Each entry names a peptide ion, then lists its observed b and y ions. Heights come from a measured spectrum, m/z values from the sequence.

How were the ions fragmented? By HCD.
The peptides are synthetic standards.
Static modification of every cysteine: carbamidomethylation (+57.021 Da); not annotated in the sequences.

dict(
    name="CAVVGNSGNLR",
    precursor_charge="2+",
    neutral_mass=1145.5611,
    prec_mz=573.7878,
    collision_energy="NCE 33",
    Mz=[175.1190,232.0750,288.2030,331.1435,408.7198,430.2119,459.2674,546.2994,660.3423,717.3638,816.4323,915.5007,986.5378],
    i=[23,69,5,71,1,3,5,7,11,96,100,48,6],
    ion=["y_1","b_2","y_2","b_3","y_8++","b_4","y_4","y_5","y_6","y_7","y_8","y_9","y_10"]
)

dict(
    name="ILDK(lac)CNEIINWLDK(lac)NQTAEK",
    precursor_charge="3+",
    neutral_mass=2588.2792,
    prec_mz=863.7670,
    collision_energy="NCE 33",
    Mz=[147.1128,227.1754,276.1554,342.2024,347.1925,445.7325,448.2402,503.2460,542.3184,559.7880,576.2988,652.8277,690.3417,890.4578,1005.4847,1118.5688,1304.6481,1418.6910,1531.7751],
    i=[16,12,10,4,17,3,25,1,8,2,12,2,37,31,100,56,20,18,5],
    ion=["y_1","b_2","y_2","b_3","y_3","y_7++","y_4","y_8++","b_4","y_9++","y_5","y_10++","y_6","y_7","y_8","y_9","y_10","y_11","y_12"]
)

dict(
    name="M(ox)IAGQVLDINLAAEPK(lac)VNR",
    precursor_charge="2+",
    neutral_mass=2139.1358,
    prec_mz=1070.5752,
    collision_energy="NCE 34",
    Mz=[175.1190,261.1267,289.1619,332.1638,388.2303,389.1853,517.2439,616.3123,685.3992,729.3964,814.4418,844.4233,885.4789,956.5160,957.5074,1069.6000,1183.6429,1184.6344,1296.7271,1411.7540,1524.8380,1623.9065,1751.9650,1808.9865,1880.0236],
    i=[24,38,10,41,7,6,13,10,100,1,17,3,29,41,19,22,55,35,40,42,48,22,4,11,6],
    ion=["y_1","b_2","y_2","b_3","y_3","b_4","b_5","b_6","y_5","b_7","y_6","b_8","y_7","y_8","b_9","y_9","y_10","b_11","y_11","y_12","y_13","y_14","y_15","y_16","y_17"]
)

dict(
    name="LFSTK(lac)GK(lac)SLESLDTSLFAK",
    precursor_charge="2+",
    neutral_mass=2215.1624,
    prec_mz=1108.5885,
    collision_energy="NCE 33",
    Mz=[147.1128,218.1499,261.1598,348.1918,365.2183,449.2395,478.3024,565.3344,649.3555,666.3821,706.3770,781.4091,894.4931,906.4931,926.4829,981.5251,993.5251,1110.5677,1223.6519,1235.6519,1310.6838,1510.7999,1550.7948,1567.8214,1767.9375,1868.9851,1956.0172],
    i=[18,39,60,24,61,6,25,33,5,63,3,49,24,6,3,64,5,68,41,5,100,27,9,86,13,3,5],
    ion=["y_1","y_2","b_2","b_3","y_3","b_4","y_4","y_5","b_5","y_6","b_6","y_7","y_8","b_7","b_16++","y_9","b_8","y_10","y_11","b_10","y_12","y_13","b_13","y_14","y_15","y_16","y_17"]
)

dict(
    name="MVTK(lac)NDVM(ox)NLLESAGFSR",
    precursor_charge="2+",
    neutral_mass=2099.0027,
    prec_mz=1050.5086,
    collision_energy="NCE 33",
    Mz=[175.1190,231.1162,262.1510,332.1638,466.2408,537.2780,624.3100,753.3526,866.4366,979.5208,1093.5636,1240.5990],
    i=[74,39,39,12,64,27,100,83,69,27,40,23],
    ion=["y_1","b_2","y_2","b_3","y_4","y_5","y_6","y_7","y_8","y_9","y_10","y_11"]
)

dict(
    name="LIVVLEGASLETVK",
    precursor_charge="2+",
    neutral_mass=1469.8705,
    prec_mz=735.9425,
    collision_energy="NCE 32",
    Mz=[147.1128,227.1754,246.1812,326.2438,347.2289,425.3122,467.2480,476.2715,523.7900,538.3963,573.3243,589.3555,667.4389,676.3876,724.4603,747.4247,795.4974,804.4462,933.4888,1046.5729,1124.6561,1145.6412,1244.7096,1324.7722,1357.7937],
    i=[19,100,4,60,17,21,2,7,1,2,1,6,1,11,2,10,1,44,41,41,1,25,19,1,1],
    ion=["y_1","b_2","y_2","b_3","y_3","b_4","y_9++","y_4","y_10++","b_5","y_11++","y_5","b_6","y_6","b_7","y_7","b_8","y_8","y_9","y_10","b_11","y_11","y_12","b_13","y_13"]
)

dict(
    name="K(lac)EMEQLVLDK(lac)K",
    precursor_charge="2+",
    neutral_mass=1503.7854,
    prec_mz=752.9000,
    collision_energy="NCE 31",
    Mz=[147.1128,330.1660,347.2289,416.1995,461.2065,462.2558,575.3399,674.4083,718.3076,787.4924,831.3917,915.5510,1044.5935,1158.5710,1175.6340,1304.6766],
    i=[38,100,87,12,37,42,67,23,14,27,21,29,17,4,21,5],
    ion=["y_1","b_2","y_2","b_6++","b_3","y_3","y_4","y_5","b_5","y_6","b_6","y_7","y_8","b_9","y_9","y_10"]
)

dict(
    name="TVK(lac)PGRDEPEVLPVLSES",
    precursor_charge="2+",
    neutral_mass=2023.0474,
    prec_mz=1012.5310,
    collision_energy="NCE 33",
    Mz=[201.1234,235.0925,322.1245,401.2395,435.2086,591.2935,631.3297,640.8277,744.4138,955.4843,1181.5797,1280.6481,1393.7322,1589.8534,1623.8224],
    i=[15,11,9,19,6,21,35,9,9,19,34,35,100,11,21],
    ion=["b_2","y_2","y_3","b_3","y_4","b_10++","y_6","b_11++","y_7","b_8","b_10","b_11","b_12","b_14","y_15"]
)

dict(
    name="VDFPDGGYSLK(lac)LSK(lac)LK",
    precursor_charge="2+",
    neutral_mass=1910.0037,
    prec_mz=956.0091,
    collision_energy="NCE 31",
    Mz=[147.1128,215.1026,260.1969,362.1711,460.3130,547.3450,660.4291,669.3874,688.2937,775.4272,848.9614,860.5452,906.4749,973.6292,1051.4731,1060.6613,1223.7246,1280.7460,1337.7675,1364.6732,1452.7944,1549.8472],
    i=[61,76,41,57,24,48,100,12,22,96,9,99,9,16,25,41,3,23,8,9,4,47],
    ion=["y_1","b_2","y_2","b_3","y_3","y_4","y_5","y_11++","b_7","y_13++","y_14++","y_6","y_15++","y_7","b_10","y_8","y_9","y_10","y_11","b_12","y_12","y_13"]
)

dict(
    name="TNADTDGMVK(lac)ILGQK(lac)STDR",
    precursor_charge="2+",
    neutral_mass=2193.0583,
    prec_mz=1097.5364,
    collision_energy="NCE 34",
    Mz=[175.1190,216.0979,287.1350,290.1459,391.1936,402.1619,478.2256,503.2096,675.2580,678.3417,806.2985,806.4003,863.4218,976.5058,1089.5898,1289.7059,1388.7744,1519.8148,1576.8363],
    i=[55,43,12,4,8,10,18,6,6,20,7,8,100,77,60,71,28,5,12],
    ion=["y_1","b_2","b_3","y_2","y_3","b_4","y_4","b_5","b_7","y_5","b_8","y_6","y_7","y_8","y_9","y_10","y_11","y_12","y_13"]
)

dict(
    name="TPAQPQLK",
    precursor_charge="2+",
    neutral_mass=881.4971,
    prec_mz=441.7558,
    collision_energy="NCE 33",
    Mz=[147.1128,199.1077,260.1969,270.1448,398.2034,495.2562],
    i=[100,17,22,24,18,30],
    ion=["y_1","b_2","y_2","b_3","b_4","b_5"]
)

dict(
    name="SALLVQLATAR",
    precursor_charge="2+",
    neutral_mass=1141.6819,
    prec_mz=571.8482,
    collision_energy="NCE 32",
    Mz=[159.0764,175.1190,246.1561,272.1605,347.2037,379.7296,385.2445,418.2408,436.2716,484.3130,492.8137,531.3250,612.3715,659.3835,725.4556,758.4519,796.4927,871.5359,984.6201],
    i=[30,17,7,100,16,4,27,26,2,7,1,34,1,90,2,97,1,49,6],
    ion=["b_2","y_1","y_2","b_3","y_3","y_7++","b_4","y_4","y_8++","b_5","y_9++","y_5","b_6","y_6","b_7","y_7","b_8","y_8","y_9"]
)